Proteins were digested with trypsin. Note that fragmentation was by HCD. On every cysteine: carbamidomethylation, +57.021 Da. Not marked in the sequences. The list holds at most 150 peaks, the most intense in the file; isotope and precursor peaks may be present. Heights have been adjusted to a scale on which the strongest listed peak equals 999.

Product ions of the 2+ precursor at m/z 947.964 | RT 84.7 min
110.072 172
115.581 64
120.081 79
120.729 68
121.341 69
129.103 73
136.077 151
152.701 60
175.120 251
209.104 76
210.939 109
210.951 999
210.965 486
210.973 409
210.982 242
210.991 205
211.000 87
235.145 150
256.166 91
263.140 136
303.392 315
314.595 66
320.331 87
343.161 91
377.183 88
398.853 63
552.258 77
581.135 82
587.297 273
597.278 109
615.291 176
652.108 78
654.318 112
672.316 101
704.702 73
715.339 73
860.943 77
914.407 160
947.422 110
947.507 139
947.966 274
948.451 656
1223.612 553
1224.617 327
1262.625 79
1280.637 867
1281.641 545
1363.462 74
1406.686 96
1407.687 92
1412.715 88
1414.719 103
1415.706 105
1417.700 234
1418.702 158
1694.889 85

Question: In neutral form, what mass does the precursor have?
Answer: It comes to 1893.913 Da, via (m/z − 1.00728) × 2.

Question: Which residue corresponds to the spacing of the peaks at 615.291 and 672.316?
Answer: It works out to 57.025, which fits glycine (G) (residue mass 57.021).

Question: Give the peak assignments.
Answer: 1280.64: y11, 1223.61: y10, 1281.64: y11 M+1, 1224.62: y10 M+1, 947.97: precursor^2, 587.30: a5, 175.12: y1, 1417.70: y12, 615.29: b5, 110.07: Imm-H, 914.41: y7, 1418.70: y12 M+1, 136.08: Imm-Y, 235.15: a2, 263.14: b2, 654.32: y5, 597.28: b5-H2O, 672.32: b6, 377.18: b3, 1262.63: y11-H2O

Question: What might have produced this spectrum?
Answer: YVNTHGPLVMETNTYR - secure

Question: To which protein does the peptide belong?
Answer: Pyruvate dehydrogenase E1 component subunit alpha (Pdha1, Q7KVX1), residues 320 to 335 (shared; other genes: 1).